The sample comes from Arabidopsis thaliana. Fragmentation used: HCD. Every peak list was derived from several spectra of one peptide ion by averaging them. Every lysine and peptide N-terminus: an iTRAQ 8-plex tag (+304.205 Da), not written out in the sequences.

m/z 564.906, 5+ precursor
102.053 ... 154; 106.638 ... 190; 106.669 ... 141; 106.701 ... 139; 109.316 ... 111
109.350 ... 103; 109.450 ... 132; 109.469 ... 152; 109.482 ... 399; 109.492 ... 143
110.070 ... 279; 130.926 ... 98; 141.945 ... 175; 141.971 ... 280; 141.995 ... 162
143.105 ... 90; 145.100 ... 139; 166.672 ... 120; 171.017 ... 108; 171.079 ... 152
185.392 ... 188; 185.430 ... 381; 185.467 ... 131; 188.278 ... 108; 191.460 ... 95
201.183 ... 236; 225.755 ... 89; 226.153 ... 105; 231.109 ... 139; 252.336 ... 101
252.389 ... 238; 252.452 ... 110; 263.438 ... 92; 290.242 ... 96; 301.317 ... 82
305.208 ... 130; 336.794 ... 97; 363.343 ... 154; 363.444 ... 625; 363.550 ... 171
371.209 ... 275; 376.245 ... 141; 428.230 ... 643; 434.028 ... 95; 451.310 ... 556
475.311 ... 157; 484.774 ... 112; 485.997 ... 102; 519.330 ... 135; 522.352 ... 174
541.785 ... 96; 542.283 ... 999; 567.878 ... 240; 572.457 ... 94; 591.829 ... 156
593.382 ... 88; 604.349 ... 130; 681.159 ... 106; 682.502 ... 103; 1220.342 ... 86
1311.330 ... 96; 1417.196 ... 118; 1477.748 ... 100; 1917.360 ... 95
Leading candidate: LGEHNIDVLEGN[+0.9840]EQFINAAK
Reliability: toss-up
Next best: LGEHNIDVLEGNEQ[+0.9840]FINAAK (toss-up); LGEHNIDVLEGNEQFIN[+0.9840]AAK (long shot)
Fragment annotation (top candidate): 102.053 imm E; 110.070 imm H; 226.153 y1 2+; 305.208 tag ion; 371.209 b4 2+; 428.230 b5 2+; 451.310 y1; 475.311 b2; 484.774 b6 2+; 522.352 y2; 542.283 b7 2+; 591.829 b8 2+; 593.382 y3; 604.349 b3